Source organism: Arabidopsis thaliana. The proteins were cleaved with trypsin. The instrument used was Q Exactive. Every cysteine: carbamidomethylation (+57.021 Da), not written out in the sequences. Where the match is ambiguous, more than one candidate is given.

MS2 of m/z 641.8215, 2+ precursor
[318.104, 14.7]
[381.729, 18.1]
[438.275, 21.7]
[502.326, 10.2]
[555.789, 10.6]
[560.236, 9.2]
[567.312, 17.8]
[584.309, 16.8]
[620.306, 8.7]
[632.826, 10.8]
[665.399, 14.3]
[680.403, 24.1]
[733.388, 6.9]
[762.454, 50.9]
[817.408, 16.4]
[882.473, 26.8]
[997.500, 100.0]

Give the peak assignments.
438.275 y3 | 567.312 y4 | 680.403 y5 | 882.473 y6 | 997.500 y7 | 555.789 y8^2 | 584.309 y9^2 | 632.826 p-H2O^2 | 560.236 int DW(ox)LE

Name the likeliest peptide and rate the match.
DGIDW(ox)LEYKK (90%)